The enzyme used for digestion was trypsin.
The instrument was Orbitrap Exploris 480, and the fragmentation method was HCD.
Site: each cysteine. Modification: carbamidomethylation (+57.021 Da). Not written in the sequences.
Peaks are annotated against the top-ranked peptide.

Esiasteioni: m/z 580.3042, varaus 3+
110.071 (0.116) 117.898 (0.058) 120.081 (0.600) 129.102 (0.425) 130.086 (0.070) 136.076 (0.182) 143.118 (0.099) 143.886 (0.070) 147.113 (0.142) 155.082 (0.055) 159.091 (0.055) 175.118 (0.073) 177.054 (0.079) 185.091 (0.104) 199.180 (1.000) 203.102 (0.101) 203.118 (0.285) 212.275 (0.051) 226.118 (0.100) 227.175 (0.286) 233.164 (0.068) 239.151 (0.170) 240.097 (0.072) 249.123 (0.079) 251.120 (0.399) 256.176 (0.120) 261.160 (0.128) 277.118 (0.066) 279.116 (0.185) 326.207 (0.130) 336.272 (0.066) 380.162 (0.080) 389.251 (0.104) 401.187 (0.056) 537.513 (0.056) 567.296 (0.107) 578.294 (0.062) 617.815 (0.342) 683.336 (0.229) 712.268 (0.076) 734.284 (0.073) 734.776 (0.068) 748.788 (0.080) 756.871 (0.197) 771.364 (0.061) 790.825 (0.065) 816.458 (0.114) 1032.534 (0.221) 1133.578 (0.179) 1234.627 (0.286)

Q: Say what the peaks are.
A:
m/z 199.180: a2
m/z 120.081: imm F
m/z 129.102: y1-H2O
m/z 251.120: int FM-CO
m/z 617.815: y11²⁺
m/z 1234.627: y11
m/z 227.175: b2
m/z 683.336: y12²⁺
m/z 1032.534: y9
m/z 756.871: y13²⁺
m/z 279.116: int FM
m/z 1133.578: y10
m/z 147.113: y1
m/z 261.160: int LF
m/z 816.458: y7
m/z 567.296: y10²⁺
m/z 389.251: y3
m/z 185.091: int TT-H2O
m/z 203.102: int TT
m/z 380.162: int FMT
m/z 130.086: y1-NH3
m/z 233.164: int LF-CO

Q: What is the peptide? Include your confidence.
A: LLFMTTSEENALNKK
Assignment confidence: firm, 99%

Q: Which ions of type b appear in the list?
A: b2.

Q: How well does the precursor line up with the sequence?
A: Compared with the calculated m/z (580.3063), the error amounts to -3.6 ppm.